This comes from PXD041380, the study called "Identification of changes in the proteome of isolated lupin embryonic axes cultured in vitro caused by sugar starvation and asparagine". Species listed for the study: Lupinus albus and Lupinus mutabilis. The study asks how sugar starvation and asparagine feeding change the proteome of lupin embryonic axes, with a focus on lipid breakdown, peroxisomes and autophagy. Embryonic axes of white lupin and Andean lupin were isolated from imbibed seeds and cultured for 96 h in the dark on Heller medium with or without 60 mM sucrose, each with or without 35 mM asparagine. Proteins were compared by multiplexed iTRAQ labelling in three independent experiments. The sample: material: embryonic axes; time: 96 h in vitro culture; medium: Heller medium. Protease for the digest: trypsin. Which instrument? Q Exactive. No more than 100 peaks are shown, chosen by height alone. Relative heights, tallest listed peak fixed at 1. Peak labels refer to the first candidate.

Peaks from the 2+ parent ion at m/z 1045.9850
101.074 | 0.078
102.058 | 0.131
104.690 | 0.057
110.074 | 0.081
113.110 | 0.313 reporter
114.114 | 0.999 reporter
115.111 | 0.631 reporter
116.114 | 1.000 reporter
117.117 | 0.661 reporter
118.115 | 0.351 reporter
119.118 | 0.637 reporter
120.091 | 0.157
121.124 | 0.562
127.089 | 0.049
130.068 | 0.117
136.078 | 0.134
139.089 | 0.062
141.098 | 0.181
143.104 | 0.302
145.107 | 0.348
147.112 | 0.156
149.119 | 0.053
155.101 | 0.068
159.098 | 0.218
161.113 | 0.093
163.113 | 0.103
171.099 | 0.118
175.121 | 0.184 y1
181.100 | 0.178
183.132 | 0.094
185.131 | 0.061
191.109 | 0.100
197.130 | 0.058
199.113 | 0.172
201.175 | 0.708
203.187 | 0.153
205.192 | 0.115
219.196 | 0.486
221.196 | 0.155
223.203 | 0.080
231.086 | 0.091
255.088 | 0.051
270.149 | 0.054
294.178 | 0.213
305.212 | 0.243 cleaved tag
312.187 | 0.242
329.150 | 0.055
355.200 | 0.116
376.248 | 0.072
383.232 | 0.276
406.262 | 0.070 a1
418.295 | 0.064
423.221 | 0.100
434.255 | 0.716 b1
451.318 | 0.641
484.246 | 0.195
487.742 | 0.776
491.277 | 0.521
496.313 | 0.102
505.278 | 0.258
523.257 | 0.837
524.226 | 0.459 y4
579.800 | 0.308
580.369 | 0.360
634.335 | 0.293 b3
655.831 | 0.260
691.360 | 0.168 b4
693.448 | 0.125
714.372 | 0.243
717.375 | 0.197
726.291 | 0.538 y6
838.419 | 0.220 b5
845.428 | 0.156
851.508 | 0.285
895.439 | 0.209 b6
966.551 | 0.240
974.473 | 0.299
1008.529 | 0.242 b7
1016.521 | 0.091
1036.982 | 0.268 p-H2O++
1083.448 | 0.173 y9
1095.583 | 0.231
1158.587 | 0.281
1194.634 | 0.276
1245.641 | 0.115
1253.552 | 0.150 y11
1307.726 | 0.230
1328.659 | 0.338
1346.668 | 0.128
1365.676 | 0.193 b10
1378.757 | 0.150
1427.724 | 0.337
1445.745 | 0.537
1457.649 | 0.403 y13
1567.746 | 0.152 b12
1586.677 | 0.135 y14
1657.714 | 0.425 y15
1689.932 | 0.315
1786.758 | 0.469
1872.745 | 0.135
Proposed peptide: (+304.21)-EAEGFGIIEDSDSLC(+45.99)R
Match confidence: 99%
Next best: nothing close
Mods: an iTRAQ 8-plex tag on the N-terminus and methylthio (MMTS) blocking on C15
Cleavages seen: 10 of 15
Observed mass: 2089.955 Da
Order taken from the database: I8-D10, S11-D12, S13-C15